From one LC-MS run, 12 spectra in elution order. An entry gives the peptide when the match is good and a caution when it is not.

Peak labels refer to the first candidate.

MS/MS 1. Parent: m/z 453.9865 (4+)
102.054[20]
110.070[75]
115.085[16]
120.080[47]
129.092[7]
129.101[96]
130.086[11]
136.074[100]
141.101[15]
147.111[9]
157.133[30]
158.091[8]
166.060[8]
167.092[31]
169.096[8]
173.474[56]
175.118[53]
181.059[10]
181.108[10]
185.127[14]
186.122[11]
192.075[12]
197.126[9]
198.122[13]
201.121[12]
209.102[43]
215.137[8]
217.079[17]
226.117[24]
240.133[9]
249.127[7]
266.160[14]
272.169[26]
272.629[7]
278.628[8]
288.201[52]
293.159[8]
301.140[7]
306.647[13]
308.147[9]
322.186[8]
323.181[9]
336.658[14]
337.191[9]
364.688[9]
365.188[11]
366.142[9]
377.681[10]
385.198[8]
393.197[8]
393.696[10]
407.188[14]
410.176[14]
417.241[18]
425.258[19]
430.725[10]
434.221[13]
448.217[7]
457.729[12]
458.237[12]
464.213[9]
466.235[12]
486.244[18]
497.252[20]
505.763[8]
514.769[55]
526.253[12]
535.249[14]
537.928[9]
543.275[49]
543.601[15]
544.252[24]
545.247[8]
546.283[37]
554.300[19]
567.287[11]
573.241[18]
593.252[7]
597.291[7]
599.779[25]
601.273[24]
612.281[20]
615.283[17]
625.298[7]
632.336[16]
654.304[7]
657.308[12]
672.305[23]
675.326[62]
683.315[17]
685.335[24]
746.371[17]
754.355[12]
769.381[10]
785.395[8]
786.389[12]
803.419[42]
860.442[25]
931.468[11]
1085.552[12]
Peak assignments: 175.118 [y1 +R], 288.201 [y2 +L], 417.241 [y3 +E], 546.283 [y4 +E], 675.326 [y5 +E], 860.442 [y6 +K(+57.02)], 430.725 [y6++], 1085.552 [y8 +PQ], 543.275 [y8++], 746.371 [y11++ +KYD], 543.601 [y12+++ +H], 567.287 [y13+++ +A], 185.127 [b2 +LA], 322.186 [b3 +H], 364.688 [b6++ +KYD], 466.235 [b11+++], 158.091 [y1-NH3], 486.244 [y7-NH3++], 754.355 [b12-H2O++], 157.133 [a2], 407.188 [int(KYD)], 544.252 [int(HKYD)], 102.054 [imm E], 110.070 [imm H], 136.074 [imm Y]
Match: LAHKYDPQK(+57.02)EEELR
Reliability: very low
Also possible: LAHKYD(+57.02)PQKEEELR [very low]; LAHK(+57.02)YDPQKEEELR [very low]
Precursor neutral mass: 1811.917 Da

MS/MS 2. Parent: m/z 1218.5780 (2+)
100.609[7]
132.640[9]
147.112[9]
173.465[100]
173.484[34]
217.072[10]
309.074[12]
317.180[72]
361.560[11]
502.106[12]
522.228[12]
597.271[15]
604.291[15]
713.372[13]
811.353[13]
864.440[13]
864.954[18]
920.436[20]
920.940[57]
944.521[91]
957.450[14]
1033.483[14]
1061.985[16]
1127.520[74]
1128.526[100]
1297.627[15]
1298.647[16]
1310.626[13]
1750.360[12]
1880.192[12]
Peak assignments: 147.112 [y1 +K], 317.180 [y3 +P(+15.99)G], 604.291 [y6 +TGE], 957.450 [y10], 1127.520 [y12 +P(+15.99)G], 1297.627 [y14 +GL], 920.436 [y19++], 597.271 [b7], 522.228 [b6-H2O], 1128.526 [y12 iso1]
Match: GEQGPAGPP(+15.99)GFQGLP(+15.99)GPQGATGEP(+15.99)GK
Reliability: very low
Also possible: none
Precursor neutral mass: 2435.141 Da

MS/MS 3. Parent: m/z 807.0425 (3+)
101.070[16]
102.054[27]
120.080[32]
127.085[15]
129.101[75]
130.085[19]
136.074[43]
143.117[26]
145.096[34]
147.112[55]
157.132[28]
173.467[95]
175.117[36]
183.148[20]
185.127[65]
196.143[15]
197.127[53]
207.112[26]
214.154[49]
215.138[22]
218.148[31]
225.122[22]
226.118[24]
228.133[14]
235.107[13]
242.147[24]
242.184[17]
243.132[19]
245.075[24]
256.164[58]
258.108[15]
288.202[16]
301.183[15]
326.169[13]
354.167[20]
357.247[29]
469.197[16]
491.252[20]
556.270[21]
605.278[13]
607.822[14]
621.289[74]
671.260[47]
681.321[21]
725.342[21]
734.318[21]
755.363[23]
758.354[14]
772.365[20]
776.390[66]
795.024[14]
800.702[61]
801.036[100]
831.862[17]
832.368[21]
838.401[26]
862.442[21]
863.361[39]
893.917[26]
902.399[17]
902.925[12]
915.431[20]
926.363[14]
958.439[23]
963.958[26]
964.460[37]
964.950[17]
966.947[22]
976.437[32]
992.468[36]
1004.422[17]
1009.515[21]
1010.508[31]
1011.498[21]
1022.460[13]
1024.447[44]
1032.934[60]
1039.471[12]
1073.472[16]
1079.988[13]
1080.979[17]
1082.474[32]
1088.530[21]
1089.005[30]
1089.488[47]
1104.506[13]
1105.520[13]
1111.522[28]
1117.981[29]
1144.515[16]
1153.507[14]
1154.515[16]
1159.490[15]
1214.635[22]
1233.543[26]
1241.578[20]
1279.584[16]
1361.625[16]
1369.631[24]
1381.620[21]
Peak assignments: 147.112 [y1 +K], 218.148 [y2 +A], 605.278 [y5 +EEE], 734.318 [y6 +E], 863.361 [y7 +E], 976.437 [y8 +L], 1104.506 [y9 +Q], 1233.543 [y10 +E], 1361.625 [y11 +K], 681.321 [y11++], 838.401 [y14++ +NSL], 966.947 [y16++ +EQ], 1024.447 [y17++ +D], 1089.005 [y18++ +E], 242.147 [b2 +QL], 129.101 [y1-H2O], 130.085 [y1-NH3], 958.439 [y8-H2O], 772.365 [y13-H2O++], 893.917 [y15-NH3++], 1079.988 [y18-H2O++], 225.122 [b2-NH3], 354.167 [b3-NH3], 469.197 [b4-NH3], 926.363 [b8-H2O], 1039.471 [b9-H2O], 101.070 [a1], 214.154 [a2], 800.702 [prec-H2O+++], 801.036 [prec-NH3+++], 102.054 [imm E]
Match: QLEDEQNSLKEQLEEEEEAK as its M+1 isotope
Reliability: high
Also possible: Q(+0.98)LEDEQNSLKEQLEEEEEAK [very low]
Backbone bonds with an ion: 13 of 19; From protein: Myosin-9 (ROHU_007239, A0A498MEV5); Precursor neutral mass: 2418.106 Da (M+1 peak)

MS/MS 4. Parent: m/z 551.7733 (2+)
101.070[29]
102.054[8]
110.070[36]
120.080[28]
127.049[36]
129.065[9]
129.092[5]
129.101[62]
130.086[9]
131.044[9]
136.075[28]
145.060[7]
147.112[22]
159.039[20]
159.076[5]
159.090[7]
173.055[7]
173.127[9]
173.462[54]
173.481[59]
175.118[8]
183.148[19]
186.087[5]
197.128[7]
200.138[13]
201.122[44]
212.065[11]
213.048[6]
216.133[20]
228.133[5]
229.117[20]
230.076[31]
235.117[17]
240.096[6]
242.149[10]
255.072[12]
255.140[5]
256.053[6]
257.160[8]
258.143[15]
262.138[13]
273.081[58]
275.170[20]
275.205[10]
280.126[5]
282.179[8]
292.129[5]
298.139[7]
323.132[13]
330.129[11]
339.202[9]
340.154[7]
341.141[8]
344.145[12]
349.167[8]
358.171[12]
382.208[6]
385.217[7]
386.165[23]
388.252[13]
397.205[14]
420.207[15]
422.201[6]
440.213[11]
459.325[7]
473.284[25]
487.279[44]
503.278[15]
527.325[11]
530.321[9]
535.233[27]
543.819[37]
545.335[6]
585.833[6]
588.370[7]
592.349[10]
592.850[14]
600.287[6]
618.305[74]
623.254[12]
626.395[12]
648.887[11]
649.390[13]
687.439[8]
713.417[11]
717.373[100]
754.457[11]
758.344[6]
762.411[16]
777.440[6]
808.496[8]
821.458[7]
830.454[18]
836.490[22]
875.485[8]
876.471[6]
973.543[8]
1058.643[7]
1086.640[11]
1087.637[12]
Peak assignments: 147.112 [y1 +K], 275.170 [y2 +Q], 388.252 [y3 +L], 503.278 [y4 +D], 618.305 [y5 +D], 717.373 [y6 +V], 830.454 [y7 +L], 159.039 [b1 +(+43.01)-D], 273.081 [b2 +N], 386.165 [b3 +L], 129.101 [y1-H2O], 130.086 [y1-NH3], 257.160 [y2-H2O], 258.143 [y2-NH3], 255.072 [b2-H2O], 256.053 [b2-NH3], 131.044 [a1], 358.171 [a3], 330.129 [int(VDD)], 344.145 [int(DDL)], 101.070 [imm Q]
Match: (+43.01)-DNLVDDLQK
Reliability: high
Also possible: none
Mass error: +1.7 ppm; Backbone bonds with an ion: 8 of 8; Precursor neutral mass: 1101.532 Da

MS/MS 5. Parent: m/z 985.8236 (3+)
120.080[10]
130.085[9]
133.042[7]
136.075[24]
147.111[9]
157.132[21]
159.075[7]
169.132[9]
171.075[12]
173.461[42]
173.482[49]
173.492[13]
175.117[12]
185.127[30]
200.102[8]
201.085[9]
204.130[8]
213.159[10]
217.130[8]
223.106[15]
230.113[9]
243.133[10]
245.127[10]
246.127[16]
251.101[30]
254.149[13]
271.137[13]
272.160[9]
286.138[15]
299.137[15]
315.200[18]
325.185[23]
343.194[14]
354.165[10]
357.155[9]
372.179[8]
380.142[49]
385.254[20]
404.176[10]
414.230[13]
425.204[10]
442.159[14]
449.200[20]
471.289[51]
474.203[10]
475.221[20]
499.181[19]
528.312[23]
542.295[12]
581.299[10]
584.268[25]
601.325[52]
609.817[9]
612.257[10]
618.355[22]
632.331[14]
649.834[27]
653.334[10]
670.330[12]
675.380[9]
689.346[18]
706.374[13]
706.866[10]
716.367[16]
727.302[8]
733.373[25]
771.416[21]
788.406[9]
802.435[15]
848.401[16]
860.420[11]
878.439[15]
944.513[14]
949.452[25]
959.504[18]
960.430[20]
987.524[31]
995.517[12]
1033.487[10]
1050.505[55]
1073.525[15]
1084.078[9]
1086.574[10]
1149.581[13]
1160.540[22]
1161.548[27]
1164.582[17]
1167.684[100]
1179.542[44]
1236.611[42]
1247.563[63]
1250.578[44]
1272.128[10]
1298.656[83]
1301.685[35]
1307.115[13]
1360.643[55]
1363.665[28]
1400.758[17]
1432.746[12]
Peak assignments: 147.111 [y1 +K], 471.289 [y5], 618.355 [y6 +F], 733.373 [y7 +D], 848.401 [y8 +D], 949.452 [y9 +T], 475.221 [y9++], 1050.505 [y10 +T], 1179.542 [y11 +E], 1250.578 [y12 +A], 1363.665 [y13 +L], 860.420 [y16++ +PVC(+57.02)], 1307.115 [y24++], 185.127 [b2 +LA], 272.160 [b3 +S], 343.194 [b4 +A], 414.230 [b5 +A], 542.295 [b6 +Q], 1149.581 [b11], 1236.611 [b12 +S], 1432.746 [b14 +PV], 130.085 [y1-NH3], 601.325 [y6-NH3], 716.367 [y7-NH3], 1161.548 [y11-H2O], 254.149 [b3-H2O], 325.185 [b4-H2O], 1033.487 [b10-NH3], 609.817 [b12-H2O++], 1160.540 [b22-H2O++], 157.132 [a2], 315.200 [a4], 230.113 [int(ASA)], 271.137 [int(AAQ)], 357.155 [int(PVC(+57.02))], 120.080 [imm F], 133.042 [imm C(cam)]
Match: LASAAQLNSH(+57.02)VSPVC(+57.02)LAETTDDFPGGLK
Reliability: moderate
Also possible: none
Precursor neutral mass: 2954.449 Da

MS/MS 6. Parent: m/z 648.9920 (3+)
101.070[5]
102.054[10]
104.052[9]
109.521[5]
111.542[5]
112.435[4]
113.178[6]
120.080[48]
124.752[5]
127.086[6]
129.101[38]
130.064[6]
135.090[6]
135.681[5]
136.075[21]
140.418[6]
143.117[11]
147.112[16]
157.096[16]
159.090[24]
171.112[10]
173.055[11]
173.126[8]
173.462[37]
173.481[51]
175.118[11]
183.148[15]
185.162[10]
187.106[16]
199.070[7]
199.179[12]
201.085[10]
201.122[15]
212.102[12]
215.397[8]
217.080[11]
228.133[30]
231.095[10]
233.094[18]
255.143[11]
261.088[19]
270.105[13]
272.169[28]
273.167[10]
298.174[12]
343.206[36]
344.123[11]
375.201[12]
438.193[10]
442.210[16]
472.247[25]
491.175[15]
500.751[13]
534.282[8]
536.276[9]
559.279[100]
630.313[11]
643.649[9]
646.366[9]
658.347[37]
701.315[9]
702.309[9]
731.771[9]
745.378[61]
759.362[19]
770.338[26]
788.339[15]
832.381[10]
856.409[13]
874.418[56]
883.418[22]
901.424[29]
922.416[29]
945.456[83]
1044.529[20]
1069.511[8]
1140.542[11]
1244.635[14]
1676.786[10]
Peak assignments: 175.118 [y1 +R], 272.169 [y2 +P], 343.206 [y3 +A], 472.247 [y4 +E], 559.279 [y5 +S], 658.347 [y6 +V], 745.378 [y7 +S], 874.418 [y8 +E], 945.456 [y9 +A], 1044.529 [y10 +V], 1244.635 [y12 +SL], 261.088 [b2 +ME], 491.175 [b4 +TE], 701.315 [b6 +PI], 788.339 [b7 +S], 901.424 [b8 +L], 255.143 [y2-NH3], 856.409 [y8-H2O], 344.123 [b3-H2O], 770.338 [b7-H2O], 883.418 [b8-H2O], 233.094 [a2], 143.117 [int(VA-CO)], 171.112 [int(VA)], 173.126 [int(IS-CO)], 187.106 [int(SV)], 199.070 [int(ES-H2O)], 201.085 [int(AE)], 201.122 [int(IS)], 217.080 [int(ES)], 231.095 [int(ET)], 298.174 [int(PIS)], 102.054 [imm E], 104.052 [imm M]
Match: METEPISLVAESVSEAPR
Reliability: very high
Also possible: none
Mass error: +1.6 ppm; Backbone bonds with an ion: 14 of 17; From protein: Smoothelin isoform X1 (ROHU_017647, A0A498NBN5); Precursor neutral mass: 1943.954 Da

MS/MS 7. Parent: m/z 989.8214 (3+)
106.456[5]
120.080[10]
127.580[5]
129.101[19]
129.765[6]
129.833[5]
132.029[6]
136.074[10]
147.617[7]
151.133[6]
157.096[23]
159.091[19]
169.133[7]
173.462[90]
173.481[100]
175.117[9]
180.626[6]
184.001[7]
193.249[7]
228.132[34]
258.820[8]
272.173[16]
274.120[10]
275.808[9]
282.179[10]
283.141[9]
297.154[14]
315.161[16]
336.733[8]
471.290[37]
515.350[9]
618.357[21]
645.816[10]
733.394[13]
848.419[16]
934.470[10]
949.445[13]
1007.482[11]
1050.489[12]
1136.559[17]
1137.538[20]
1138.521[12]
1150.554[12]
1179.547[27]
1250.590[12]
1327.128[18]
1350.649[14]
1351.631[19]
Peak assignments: 471.290 [y5], 618.357 [y6 +F], 733.394 [y7 +D], 848.419 [y8 +D], 949.445 [y9 +T], 1050.489 [y10 +T], 1179.547 [y11 +E], 1250.590 [y12 +A], 1327.128 [y25++], 157.096 [b1 +(+43.01)-L], 228.132 [b2 +A], 315.161 [b3 +S], 297.154 [b3-H2O], 129.101 [a1], 120.080 [imm F]
Match: (+43.01)-LASPAQLNSHVSPVC(+57.02)LAETTDDFPGGLK
Reliability: low
Also possible: none
Precursor neutral mass: 2966.442 Da

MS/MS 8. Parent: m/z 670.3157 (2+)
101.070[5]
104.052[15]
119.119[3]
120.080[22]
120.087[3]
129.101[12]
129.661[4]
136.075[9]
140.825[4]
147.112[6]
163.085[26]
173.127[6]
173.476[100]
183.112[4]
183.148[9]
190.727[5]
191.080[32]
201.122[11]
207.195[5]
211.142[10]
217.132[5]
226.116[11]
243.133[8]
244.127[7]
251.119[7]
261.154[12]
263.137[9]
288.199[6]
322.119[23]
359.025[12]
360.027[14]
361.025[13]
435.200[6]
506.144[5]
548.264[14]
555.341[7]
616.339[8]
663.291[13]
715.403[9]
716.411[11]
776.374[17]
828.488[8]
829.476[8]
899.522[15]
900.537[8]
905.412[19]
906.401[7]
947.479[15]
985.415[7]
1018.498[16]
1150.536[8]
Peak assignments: 147.112 [y1 +K], 261.154 [y2 +N], 548.264 [y5 +GTE], 663.291 [y6 +D], 776.374 [y7 +L], 905.412 [y8 +E], 1018.498 [y9 +L], 191.080 [b1 +(+43.01)-F], 322.119 [b2 +M], 435.200 [b3 +L], 129.101 [y1-H2O], 244.127 [y2-NH3], 163.085 [a1], 104.052 [imm M], 120.080 [imm F]
Match: (+43.01)-FMLELDGTENK
Reliability: high
Also possible: none
Mass error: +3.2 ppm; Backbone bonds with an ion: 8 of 10; Precursor neutral mass: 1338.617 Da

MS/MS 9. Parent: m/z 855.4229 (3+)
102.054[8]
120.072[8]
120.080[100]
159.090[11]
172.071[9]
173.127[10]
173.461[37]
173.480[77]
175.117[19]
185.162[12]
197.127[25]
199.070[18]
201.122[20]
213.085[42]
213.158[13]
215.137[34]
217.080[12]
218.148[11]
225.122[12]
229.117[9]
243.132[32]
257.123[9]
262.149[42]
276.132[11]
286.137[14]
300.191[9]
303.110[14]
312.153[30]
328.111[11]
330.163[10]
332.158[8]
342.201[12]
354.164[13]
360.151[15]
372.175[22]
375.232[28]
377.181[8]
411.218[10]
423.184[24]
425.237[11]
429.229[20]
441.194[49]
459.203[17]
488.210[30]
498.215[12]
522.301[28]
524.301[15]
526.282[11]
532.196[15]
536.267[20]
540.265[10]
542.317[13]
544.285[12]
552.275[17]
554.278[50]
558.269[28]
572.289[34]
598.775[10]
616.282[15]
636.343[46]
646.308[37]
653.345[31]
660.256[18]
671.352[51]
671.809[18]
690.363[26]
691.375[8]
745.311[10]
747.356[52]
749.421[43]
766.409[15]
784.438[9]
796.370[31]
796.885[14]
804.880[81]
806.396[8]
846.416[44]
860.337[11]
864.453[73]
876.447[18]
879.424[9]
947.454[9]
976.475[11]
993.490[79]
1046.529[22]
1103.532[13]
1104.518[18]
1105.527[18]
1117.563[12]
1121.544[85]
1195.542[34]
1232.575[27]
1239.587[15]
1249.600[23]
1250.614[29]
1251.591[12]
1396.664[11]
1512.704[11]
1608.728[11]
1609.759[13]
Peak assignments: 175.117 [y1 +R], 262.149 [y2 +S], 375.232 [y3 +L], 522.301 [y4 +F], 636.343 [y5 +N], 749.421 [y6 +L], 864.453 [y7 +D], 993.490 [y8 +E], 1121.544 [y9 +Q], 1249.600 [y10 +Q], 1396.664 [y11 +F], 1608.728 [y13 +PD], 804.880 [y13++], 947.454 [y16++ +IGD], 243.132 [b2 +EI], 372.175 [b3 +E], 459.203 [b4 +S], 572.289 [b5 +L], 671.352 [b6 +V], 784.438 [b7 +I], 976.475 [y8-NH3], 1103.532 [y9-H2O], 1104.518 [y9-NH3], 552.275 [y9-H2O++], 1232.575 [y10-NH3], 747.356 [y12-H2O++], 796.370 [y13-NH3++], 225.122 [b2-H2O], 354.164 [b3-H2O], 441.194 [b4-H2O], 554.278 [b5-H2O], 653.345 [b6-H2O], 102.054 [a1], 215.137 [a2], 173.127 [int(SL-CO)], 185.162 [int(LV-CO)], 199.070 [int(ES-H2O)], 201.122 [int(SL)], 213.085 [int(DP)], 213.158 [int(LV)], 217.080 [int(ES)], 229.117 [int(DL)], 257.123 [int(QQ)], 276.132 [int(FQ)], 286.137 [int(IGD)], 300.191 [int(SLV)], 312.153 [int(IES-H2O)], 328.111 [int(DPD)], 330.163 [int(IES)], 360.151 [int(PDF)], 429.229 [int(ESLV)], 488.210 [int(PDFQ)], 745.311 [int(PDFQQE)], 120.080 [imm F], 1105.527 [y9-NH3 iso1], 1250.614 [y10 iso1]
Match: EIESLVIGDPDFQQEDLNFLSR
Reliability: moderate
Also possible: none
Precursor neutral mass: 2563.247 Da

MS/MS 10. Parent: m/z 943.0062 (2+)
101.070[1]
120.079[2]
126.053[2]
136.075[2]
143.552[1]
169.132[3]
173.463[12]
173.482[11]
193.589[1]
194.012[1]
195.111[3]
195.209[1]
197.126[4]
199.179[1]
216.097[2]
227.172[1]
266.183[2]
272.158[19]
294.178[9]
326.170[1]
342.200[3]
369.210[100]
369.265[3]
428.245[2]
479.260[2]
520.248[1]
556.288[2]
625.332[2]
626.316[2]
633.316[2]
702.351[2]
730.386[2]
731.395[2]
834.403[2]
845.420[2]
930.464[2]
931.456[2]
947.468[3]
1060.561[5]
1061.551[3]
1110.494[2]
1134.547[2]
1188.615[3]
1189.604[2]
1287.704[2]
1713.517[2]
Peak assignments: 272.158 [y3 +PVG], 369.210 [y4 +P], 227.172 [b2 +LL], 342.200 [b3 +D], 633.316 [b6 +FGS], 947.468 [b9 +LSN], 1060.561 [b10 +L], 1188.615 [b11 +Q], 1287.704 [b12 +V], 930.464 [b9-NH3], 199.179 [a2], 169.132 [int(PV-CO)], 195.111 [int(PP)], 197.126 [int(PV)], 294.178 [int(PPV)], 428.245 [int(LSNL)], 101.070 [imm Q], 120.079 [imm F]
Match: LLDFGSLSNLQVTQPPVG
Reliability: very high
Also possible: none
Mass error: -0.8 ppm; Backbone bonds with an ion: 9 of 17; Precursor neutral mass: 1883.998 Da

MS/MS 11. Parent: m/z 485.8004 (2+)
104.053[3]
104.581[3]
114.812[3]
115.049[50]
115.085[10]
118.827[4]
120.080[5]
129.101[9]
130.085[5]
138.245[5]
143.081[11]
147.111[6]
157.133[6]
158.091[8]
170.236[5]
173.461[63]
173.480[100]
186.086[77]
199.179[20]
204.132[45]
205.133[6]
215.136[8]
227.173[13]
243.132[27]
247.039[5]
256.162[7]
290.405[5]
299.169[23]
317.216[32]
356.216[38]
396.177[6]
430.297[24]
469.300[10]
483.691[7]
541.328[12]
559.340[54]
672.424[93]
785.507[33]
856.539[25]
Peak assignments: 147.111 [y1 +K], 204.132 [y2 +G], 317.216 [y3 +L], 430.297 [y4 +L], 559.340 [y5 +E], 672.424 [y6 +L], 785.507 [y7 +L], 856.539 [y8 +A], 115.049 [b1 +(+43.01)-A], 186.086 [b2 +A], 299.169 [b3 +L], 129.101 [y1-H2O], 130.085 [y1-NH3], 541.328 [y5-H2O], 158.091 [a2], 199.179 [int(LL-CO)], 215.136 [int(LE-CO)], 227.173 [int(LL)], 243.132 [int(LE)], 356.216 [int(LLE)], 469.300 [int(LLEL)]
Match: (+43.01)-AALLELLGK
Reliability: high
Also possible: none
Mass error: +0.4 ppm; Backbone bonds with an ion: 8 of 8; Precursor neutral mass: 969.586 Da

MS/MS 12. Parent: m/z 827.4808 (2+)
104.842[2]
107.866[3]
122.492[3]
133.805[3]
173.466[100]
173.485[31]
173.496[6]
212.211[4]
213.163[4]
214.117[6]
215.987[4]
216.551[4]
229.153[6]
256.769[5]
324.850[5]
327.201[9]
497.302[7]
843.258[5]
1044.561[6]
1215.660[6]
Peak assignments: 1044.561 [y10], 214.117 [b2 +(+43.01)-LG], 327.201 [b3 +L], 497.302 [b5 +LG]
Match: (+43.01)-LGLLGLANTLAIEGQK
Reliability: low
Also possible: none
Precursor neutral mass: 1652.947 Da

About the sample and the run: Source organism: Labeo rohita. The protein sample was treated with trypsin for digestion. Spectra from Orbitrap Fusion, fragmentation method HCD.